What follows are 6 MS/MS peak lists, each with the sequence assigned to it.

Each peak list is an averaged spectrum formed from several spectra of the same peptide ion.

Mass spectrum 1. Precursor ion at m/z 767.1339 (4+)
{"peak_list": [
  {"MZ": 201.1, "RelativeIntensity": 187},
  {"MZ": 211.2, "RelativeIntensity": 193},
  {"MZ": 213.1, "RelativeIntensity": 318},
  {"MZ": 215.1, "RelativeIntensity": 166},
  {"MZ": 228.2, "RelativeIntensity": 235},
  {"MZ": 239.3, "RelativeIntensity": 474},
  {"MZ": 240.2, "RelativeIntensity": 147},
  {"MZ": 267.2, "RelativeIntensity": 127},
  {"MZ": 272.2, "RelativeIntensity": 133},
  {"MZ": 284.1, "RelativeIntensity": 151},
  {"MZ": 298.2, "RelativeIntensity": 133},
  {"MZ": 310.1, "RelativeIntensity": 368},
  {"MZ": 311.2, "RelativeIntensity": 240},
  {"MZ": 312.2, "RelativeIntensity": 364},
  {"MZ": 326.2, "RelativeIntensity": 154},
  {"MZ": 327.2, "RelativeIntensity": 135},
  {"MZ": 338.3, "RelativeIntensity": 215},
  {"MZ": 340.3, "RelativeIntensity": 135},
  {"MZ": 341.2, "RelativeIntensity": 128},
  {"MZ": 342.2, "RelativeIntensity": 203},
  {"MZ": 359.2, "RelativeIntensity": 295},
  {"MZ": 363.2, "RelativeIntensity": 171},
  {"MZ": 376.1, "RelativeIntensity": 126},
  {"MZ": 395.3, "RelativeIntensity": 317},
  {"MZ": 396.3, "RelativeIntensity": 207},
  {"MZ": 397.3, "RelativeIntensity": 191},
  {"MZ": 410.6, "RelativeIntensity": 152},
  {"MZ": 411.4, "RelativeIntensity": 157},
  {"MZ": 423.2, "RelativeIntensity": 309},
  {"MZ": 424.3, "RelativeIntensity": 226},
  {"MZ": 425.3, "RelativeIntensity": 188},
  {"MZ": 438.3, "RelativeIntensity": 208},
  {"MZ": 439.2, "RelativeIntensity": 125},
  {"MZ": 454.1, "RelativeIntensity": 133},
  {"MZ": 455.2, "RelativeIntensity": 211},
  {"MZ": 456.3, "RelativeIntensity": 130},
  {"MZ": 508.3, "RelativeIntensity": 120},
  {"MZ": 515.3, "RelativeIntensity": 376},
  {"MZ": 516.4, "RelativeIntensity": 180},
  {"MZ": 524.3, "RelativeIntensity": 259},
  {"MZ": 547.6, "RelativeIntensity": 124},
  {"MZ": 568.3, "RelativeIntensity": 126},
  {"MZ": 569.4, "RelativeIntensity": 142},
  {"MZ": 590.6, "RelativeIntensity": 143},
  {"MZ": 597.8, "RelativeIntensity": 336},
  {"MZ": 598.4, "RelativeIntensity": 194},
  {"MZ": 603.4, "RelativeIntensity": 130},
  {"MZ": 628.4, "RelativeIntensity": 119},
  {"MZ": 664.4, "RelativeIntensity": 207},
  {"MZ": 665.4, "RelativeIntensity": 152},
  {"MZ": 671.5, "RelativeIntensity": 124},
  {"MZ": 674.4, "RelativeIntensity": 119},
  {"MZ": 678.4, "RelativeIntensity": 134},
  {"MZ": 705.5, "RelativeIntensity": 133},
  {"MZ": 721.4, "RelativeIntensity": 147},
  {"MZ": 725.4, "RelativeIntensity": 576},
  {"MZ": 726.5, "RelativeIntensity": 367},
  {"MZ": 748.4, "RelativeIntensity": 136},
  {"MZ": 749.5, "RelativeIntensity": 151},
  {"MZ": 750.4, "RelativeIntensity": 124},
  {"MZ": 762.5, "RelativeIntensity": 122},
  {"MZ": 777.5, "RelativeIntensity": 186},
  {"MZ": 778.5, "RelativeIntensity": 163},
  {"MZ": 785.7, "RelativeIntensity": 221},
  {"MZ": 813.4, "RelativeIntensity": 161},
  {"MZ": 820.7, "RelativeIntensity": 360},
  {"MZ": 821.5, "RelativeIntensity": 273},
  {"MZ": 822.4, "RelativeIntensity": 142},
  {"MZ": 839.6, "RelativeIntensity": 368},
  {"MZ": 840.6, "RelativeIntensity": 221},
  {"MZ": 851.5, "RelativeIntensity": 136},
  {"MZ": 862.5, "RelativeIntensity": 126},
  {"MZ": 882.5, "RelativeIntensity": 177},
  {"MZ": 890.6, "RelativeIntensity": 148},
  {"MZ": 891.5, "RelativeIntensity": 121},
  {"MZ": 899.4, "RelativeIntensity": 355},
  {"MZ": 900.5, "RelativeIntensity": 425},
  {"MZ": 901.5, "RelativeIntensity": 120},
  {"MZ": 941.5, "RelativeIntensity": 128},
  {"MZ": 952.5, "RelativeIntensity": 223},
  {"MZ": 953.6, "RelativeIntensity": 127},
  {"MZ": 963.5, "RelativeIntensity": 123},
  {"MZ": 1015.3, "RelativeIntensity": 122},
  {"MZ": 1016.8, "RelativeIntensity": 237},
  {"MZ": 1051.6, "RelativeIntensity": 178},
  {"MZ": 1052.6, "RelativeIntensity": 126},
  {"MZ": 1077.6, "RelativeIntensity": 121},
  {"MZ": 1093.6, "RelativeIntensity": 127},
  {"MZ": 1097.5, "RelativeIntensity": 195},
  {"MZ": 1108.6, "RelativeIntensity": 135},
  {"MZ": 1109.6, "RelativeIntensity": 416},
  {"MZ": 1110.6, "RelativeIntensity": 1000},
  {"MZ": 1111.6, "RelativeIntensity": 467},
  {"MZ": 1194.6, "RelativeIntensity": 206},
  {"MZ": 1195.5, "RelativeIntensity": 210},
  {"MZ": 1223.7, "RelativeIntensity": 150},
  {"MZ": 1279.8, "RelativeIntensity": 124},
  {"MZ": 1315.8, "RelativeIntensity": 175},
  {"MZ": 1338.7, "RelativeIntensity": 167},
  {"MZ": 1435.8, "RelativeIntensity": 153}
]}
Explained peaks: 359.2 y(3) +PSR, 515.3 y(5) +GV, 628.4 y(6) +L, 725.4 y(7) +P, 363.2 y(7)(2+), 839.6 y(8) +N, 952.5 y(9) +L, 1051.6 y(10) +V, 1279.8 y(12) +DI, 228.2 b(2) +IN, 438.3 b(4) +PI, 813.4 b(7) +EDM, 664.4 b(6)-H2O, 882.5 a(8), 840.6 y(8) 13C, 953.6 y(9) 13C, 1052.6 y(10) 13C
Call: INPIEDMPYDEN(+0.98)GTPVDIVLNPLGVPSR, probable
Formula: C135H213N33O46S
Cleavages seen: 11 of 27
Protein's organism: Escherichia coli
Residues the ladder does not order: I1-N2, P3-I4, E5-M7, P8-V16, D17-I18, G24-V25, P26-R28

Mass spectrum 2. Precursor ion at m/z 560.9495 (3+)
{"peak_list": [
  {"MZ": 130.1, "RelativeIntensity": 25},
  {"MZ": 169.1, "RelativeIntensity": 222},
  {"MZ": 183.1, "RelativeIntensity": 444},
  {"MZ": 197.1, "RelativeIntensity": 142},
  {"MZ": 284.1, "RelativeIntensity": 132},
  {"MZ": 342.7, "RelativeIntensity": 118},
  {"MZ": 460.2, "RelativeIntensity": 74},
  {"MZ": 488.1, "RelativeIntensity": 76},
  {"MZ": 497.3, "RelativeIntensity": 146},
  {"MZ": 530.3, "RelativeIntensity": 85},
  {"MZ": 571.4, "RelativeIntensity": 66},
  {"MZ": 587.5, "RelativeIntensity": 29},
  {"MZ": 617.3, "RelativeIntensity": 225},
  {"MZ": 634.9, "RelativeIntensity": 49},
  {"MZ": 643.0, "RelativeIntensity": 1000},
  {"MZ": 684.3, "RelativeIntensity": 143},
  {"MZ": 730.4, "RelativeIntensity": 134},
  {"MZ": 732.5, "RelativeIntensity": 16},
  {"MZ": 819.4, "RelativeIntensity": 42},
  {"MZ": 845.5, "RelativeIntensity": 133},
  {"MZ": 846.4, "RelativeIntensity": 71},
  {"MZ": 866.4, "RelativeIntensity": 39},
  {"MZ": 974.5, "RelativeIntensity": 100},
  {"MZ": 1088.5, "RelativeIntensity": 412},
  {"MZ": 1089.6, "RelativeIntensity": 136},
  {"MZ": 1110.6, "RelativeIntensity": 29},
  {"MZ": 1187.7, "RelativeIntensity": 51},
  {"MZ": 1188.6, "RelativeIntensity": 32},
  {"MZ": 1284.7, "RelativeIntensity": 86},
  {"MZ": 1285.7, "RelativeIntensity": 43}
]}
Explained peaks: 530.3 y(4), 617.3 y(5) +S, 730.4 y(6) +L, 845.5 y(7) +D, 974.5 y(8) +E, 488.1 y(8)(2+), 1088.5 y(9) +N, 1187.7 y(10) +V, 1284.7 y(11) +P, 643.0 y(11)(2+), 284.1 b(3) +DAP, 169.1 b(2)-H2O, 819.4 b(8)-NH3, 846.4 y(7) 13C, 1089.6 y(9) 13C, 1188.6 y(10) 13C, 1285.7 y(11) 13C
Call: DAPIPVNEDLSAFHR, secure
Formula: C74H113N21O24
Cleavages seen: 9 of 14
Protein's organism: Escherichia coli
Residues the ladder does not order: D1-P3, A12-R15

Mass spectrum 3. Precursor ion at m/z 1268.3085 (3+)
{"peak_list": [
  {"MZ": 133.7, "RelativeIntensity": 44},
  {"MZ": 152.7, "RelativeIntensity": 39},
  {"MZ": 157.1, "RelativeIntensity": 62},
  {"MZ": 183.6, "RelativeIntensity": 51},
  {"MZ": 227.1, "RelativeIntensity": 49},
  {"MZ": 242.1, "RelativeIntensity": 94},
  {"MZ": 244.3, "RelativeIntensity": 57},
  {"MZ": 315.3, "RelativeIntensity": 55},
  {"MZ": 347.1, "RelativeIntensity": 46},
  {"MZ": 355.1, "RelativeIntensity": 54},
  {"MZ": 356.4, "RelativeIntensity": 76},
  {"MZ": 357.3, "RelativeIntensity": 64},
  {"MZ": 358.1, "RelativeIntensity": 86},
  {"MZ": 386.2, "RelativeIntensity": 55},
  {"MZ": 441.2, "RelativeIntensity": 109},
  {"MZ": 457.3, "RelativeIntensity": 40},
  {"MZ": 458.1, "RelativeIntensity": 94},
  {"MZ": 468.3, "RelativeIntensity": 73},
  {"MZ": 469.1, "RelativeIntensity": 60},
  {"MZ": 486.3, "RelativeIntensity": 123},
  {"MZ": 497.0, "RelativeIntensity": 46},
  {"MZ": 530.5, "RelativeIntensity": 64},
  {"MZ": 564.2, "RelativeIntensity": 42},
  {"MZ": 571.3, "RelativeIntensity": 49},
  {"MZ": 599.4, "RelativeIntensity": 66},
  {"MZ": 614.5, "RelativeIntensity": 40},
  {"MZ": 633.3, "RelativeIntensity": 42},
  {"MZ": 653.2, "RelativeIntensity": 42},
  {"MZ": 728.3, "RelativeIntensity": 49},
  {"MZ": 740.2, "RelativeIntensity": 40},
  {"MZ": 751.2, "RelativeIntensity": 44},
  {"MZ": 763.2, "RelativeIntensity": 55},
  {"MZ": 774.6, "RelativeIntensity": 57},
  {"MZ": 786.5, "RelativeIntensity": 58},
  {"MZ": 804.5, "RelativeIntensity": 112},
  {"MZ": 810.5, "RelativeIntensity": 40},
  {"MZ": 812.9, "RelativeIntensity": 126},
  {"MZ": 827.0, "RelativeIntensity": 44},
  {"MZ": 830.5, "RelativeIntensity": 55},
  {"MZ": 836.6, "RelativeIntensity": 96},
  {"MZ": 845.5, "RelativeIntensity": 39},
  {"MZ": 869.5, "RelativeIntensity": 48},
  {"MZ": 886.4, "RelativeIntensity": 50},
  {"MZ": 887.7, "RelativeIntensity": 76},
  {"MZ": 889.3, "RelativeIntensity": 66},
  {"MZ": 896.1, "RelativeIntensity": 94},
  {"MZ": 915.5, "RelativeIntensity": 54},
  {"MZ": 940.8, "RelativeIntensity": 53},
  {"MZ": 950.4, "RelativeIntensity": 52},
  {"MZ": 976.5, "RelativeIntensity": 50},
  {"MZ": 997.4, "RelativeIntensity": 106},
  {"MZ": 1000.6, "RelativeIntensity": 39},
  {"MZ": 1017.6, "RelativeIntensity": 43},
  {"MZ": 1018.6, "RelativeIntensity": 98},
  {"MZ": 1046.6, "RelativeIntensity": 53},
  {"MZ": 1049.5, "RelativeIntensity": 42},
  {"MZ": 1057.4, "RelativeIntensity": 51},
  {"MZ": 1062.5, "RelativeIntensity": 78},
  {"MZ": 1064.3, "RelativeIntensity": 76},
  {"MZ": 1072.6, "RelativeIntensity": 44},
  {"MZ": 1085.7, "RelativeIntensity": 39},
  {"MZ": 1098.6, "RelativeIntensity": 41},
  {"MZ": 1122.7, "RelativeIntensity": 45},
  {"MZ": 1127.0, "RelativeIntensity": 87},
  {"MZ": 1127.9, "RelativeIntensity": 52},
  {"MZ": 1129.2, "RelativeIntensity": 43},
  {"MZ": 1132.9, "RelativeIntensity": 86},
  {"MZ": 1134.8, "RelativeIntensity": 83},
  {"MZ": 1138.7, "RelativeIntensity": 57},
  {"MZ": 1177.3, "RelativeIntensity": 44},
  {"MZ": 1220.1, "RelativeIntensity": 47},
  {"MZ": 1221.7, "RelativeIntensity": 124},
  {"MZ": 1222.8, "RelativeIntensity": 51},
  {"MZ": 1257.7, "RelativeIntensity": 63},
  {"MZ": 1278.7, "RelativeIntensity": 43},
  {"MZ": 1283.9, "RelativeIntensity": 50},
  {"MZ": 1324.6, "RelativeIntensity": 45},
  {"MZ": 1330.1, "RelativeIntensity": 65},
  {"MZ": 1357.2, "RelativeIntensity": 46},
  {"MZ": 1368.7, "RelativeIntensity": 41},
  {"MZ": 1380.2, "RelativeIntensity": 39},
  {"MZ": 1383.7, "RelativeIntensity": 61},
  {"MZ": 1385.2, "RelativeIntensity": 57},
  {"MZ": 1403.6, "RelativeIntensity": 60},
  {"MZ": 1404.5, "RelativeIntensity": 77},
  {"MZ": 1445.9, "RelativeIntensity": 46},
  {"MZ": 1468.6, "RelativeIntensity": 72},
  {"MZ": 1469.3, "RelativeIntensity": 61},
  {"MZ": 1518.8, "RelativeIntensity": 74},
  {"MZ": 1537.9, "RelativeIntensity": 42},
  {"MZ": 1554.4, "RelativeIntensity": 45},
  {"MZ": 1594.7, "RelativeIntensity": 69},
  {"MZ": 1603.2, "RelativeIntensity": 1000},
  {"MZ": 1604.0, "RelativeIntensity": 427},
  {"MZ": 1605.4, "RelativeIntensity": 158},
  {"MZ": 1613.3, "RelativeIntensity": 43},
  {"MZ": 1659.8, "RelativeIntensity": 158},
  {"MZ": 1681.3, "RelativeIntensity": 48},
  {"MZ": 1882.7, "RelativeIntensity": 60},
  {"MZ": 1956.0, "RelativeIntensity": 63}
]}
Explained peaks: 386.2 y(3) +PNR, 457.3 y(4) +A, 804.5 y(7) +ALY, 1018.6 y(9) +TL, 1132.9 y(10) +N, 1330.1 y(23)(2+), 1468.6 y(25)(2+) +EF, 1518.8 y(26)(2+) +T, 1554.4 y(27)(2+) +A, 1603.2 y(28)(2+) +P, 1659.8 y(29)(2+) +L, 242.1 b(2) +LQ, 486.3 b(4) +DE, 599.4 b(5) +L, 997.4 b(9), 1278.7 b(22)(2+), 157.1 y(1)-H2O, 786.5 y(7)-H2O, 1000.6 y(9)-H2O, 468.3 b(4)-H2O, 458.1 a(4)
Call: LQDELPATEFSMWIRPLQAELSDNTLALYAPNR, secure
Formula: C170H264N44O53S
Cleavages seen: 14 of 32
Protein's organism: Escherichia coli
Residues the ladder does not order: L1-Q2, D3-E4, S11-S22, T25-L26, A27-Y29, P31-R33

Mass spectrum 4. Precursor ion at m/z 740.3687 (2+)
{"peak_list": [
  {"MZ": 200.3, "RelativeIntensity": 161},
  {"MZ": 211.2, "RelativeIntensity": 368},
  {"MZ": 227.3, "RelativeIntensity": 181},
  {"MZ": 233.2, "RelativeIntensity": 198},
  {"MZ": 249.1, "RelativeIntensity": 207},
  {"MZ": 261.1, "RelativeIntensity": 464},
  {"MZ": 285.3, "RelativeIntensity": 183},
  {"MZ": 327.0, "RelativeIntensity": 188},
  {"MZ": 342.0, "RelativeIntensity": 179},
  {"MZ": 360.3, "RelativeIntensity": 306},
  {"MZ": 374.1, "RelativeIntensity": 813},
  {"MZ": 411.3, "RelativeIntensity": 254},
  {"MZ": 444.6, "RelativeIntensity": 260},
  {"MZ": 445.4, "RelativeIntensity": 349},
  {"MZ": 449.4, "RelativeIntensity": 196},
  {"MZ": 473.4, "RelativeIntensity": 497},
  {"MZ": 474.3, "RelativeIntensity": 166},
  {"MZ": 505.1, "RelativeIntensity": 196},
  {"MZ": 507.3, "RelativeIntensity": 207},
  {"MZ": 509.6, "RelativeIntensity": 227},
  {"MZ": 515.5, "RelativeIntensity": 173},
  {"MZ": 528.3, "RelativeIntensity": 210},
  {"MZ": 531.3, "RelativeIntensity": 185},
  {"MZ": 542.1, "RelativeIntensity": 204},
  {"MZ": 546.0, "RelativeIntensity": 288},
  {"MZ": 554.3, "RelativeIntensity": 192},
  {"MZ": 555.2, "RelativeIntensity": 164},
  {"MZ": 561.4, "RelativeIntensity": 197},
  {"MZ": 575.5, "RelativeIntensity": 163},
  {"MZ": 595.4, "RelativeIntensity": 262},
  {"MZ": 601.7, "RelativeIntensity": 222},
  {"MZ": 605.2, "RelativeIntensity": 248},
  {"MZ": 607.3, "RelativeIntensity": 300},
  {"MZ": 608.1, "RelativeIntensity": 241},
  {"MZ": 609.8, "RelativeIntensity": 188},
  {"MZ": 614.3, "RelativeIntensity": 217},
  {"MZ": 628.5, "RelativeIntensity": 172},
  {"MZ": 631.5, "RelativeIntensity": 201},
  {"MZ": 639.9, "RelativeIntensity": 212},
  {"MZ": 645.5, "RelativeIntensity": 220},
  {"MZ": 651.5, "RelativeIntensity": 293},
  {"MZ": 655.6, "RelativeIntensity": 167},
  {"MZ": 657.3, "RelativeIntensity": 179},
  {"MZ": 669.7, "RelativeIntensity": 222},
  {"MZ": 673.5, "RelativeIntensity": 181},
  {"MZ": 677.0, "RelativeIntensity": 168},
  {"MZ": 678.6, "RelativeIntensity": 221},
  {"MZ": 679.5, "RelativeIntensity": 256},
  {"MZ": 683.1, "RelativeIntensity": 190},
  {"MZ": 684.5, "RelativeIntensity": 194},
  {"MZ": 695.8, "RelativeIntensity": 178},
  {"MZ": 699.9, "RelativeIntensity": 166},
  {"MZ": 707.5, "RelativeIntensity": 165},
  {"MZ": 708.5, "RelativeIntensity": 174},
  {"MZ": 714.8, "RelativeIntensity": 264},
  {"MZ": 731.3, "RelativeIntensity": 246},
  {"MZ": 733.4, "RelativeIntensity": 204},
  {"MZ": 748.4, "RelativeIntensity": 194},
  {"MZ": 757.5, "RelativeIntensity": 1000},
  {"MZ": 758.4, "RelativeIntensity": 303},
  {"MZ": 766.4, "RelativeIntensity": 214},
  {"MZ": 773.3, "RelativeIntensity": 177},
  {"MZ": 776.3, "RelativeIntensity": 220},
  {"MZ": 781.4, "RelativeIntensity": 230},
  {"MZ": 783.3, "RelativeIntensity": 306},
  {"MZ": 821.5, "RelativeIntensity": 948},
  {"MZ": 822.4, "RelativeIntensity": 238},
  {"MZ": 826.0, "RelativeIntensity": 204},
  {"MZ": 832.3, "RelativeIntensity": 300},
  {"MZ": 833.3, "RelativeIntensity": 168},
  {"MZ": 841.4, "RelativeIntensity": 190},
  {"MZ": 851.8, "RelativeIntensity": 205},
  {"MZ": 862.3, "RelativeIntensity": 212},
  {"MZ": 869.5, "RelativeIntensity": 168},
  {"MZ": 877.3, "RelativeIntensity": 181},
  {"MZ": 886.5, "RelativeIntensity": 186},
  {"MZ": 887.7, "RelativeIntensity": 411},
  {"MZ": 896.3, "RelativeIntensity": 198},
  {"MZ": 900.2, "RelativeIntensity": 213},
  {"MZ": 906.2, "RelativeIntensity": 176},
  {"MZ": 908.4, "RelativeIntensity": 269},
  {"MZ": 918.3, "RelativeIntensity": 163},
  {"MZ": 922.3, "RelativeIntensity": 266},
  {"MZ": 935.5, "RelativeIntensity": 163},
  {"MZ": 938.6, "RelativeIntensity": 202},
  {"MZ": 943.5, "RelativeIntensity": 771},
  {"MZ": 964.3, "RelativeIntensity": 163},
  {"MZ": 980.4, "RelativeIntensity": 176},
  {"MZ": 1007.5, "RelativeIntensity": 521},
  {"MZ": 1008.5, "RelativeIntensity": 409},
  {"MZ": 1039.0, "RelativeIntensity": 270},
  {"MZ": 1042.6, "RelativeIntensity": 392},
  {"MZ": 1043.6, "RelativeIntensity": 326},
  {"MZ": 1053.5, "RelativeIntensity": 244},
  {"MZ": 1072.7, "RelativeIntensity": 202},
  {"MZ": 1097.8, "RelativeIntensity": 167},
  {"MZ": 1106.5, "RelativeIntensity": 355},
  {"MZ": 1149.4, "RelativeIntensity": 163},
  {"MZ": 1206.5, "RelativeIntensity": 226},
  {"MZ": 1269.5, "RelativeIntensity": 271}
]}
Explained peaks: 595.4 y(5), 821.5 y(7) +PE, 411.3 y(7)(2+), 1007.5 y(8) +W, 1106.5 y(9) +V, 1269.5 y(10) +Y, 211.2 b(2) +LP, 374.1 b(3) +Y, 473.4 b(4) +V, 1053.5 b(9)-H2O, 631.5 a(5), 731.3 p-H2O(2+), 474.3 b(4) 13C, 822.4 y(7) 13C, 1008.5 y(8) 13C
Call: LPYVWPESVSM(+15.99)R, probable
Formula: C68H102N16O19S
Cleavages seen: 5 of 11
Protein's organism: Escherichia coli
Residues the ladder does not order: L1-P2, P6-E7, S8-R12

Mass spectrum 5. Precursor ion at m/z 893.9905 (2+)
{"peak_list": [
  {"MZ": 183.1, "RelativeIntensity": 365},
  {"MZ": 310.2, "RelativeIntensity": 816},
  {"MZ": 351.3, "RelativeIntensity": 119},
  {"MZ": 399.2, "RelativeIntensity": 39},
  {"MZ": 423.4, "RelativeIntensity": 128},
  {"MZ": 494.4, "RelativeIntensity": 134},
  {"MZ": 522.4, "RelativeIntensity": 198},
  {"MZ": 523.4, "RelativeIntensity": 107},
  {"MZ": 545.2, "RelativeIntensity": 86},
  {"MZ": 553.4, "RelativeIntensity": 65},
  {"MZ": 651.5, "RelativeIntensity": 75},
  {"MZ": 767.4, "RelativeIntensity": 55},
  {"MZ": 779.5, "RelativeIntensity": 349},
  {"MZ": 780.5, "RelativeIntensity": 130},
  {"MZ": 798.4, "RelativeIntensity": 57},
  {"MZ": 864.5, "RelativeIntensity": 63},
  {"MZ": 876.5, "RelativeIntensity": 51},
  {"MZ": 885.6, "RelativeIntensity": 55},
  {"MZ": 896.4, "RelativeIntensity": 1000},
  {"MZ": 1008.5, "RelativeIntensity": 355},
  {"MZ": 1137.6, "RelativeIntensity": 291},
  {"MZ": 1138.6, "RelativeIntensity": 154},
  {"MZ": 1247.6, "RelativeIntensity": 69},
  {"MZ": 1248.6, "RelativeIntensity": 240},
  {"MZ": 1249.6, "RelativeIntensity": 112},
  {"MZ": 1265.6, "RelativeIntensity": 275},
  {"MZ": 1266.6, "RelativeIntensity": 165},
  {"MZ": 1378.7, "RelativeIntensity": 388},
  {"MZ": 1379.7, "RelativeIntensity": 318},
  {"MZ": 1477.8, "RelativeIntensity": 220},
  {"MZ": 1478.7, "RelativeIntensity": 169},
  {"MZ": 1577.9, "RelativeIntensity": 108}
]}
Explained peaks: 351.3 y(3) +FGK, 798.4 y(7), 1008.5 y(9) +IP, 1137.6 y(10) +E, 1265.6 y(11) +Q, 1378.7 y(12) +L, 1477.8 y(13) +V, 310.2 b(3) +PLV, 522.4 b(5) +VL, 779.5 b(7) +QE, 651.5 y(6)-H2O, 1247.6 y(11)-H2O, 1248.6 y(11)-NH3, 183.1 a(2), 494.4 a(5), 864.5 a(8), 780.5 b(7) 13C, 1138.6 y(10) 13C, 1249.6 y(11)-NH3 13C, 1266.6 y(11) 13C, 1379.7 y(12) 13C, 1478.7 y(13) 13C
Call: PLVVLQEIPEGNFFGK, probable
Formula: C85H131N19O23
Cleavages seen: 7 of 15
Protein's organism: Escherichia coli
Residues the ladder does not order: P1-V3, I8-P9, E10-F13, F14-K16

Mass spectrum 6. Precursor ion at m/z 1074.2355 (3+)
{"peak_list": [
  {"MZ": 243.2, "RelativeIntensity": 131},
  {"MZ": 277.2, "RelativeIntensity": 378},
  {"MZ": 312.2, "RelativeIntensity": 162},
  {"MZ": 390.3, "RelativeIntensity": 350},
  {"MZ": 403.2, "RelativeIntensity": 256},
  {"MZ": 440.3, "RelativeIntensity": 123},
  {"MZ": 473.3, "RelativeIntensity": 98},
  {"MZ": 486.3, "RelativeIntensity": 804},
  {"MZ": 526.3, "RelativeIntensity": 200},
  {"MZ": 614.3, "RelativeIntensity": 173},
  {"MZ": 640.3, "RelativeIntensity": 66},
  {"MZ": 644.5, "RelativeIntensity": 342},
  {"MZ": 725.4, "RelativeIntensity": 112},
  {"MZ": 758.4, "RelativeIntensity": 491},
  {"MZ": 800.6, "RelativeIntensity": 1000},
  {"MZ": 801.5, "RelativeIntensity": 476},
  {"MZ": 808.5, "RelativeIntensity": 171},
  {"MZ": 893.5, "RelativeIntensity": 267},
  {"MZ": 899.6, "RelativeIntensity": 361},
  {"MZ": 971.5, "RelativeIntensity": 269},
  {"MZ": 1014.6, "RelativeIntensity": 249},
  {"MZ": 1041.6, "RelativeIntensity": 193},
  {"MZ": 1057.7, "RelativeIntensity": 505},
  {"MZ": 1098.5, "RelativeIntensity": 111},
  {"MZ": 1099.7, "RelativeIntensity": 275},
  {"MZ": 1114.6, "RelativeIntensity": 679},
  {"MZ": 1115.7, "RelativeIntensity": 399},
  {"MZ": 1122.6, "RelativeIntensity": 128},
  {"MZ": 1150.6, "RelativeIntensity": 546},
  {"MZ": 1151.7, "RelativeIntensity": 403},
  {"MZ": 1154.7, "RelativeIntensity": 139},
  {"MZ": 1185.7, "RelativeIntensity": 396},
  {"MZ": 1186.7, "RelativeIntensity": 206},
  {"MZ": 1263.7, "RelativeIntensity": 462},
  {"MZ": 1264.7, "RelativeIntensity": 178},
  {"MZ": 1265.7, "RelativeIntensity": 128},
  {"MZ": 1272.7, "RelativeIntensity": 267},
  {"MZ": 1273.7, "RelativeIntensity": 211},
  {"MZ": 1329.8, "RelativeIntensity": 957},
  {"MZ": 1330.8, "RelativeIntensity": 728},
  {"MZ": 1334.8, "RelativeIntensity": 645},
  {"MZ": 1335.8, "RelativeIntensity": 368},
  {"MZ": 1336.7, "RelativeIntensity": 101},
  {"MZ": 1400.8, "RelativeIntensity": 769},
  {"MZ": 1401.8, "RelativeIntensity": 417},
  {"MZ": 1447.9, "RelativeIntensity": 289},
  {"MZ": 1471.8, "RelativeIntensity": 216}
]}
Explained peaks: 403.2 y(3) +LDR, 644.5 y(5) +QI, 800.6 y(7) +GV, 899.6 y(8) +V, 1114.6 y(10) +TN, 1185.7 y(11) +A, 1272.7 y(12) +S, 1329.8 y(13) +G, 1400.8 y(14) +A, 1471.8 y(15) +A, 526.3 b(11)(2+), 1150.6 b(12) +V, 1263.7 b(13) +L, 1334.8 b(14) +A, 1447.9 b(15) +L, 725.4 y(6)-H2O, 808.5 a(9), 1122.6 a(12), 801.5 y(7) 13C, 1115.7 y(10) 13C, 1151.7 b(12) 13C, 1186.7 y(11) 13C, 1264.7 b(13) 13C, 1273.7 y(12) 13C, 1330.8 y(13) 13C, 1335.8 b(14) 13C, 1401.8 y(14) 13C
Call: LGTAIDAGHTNVLALQSSAAGSATNVGVQILDR, probable
Formula: C136H230N42O48
Cleavages seen: 15 of 32
Protein's organism: Escherichia coli
Residues the ladder does not order: L1-N11, Q16-S18, T24-N25, G27-V28, Q29-I30, L31-R33

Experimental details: The sample comes from Escherichia coli. For these spectra the fragmentation method was HCD. Fragment tolerance: 0.5 m/z.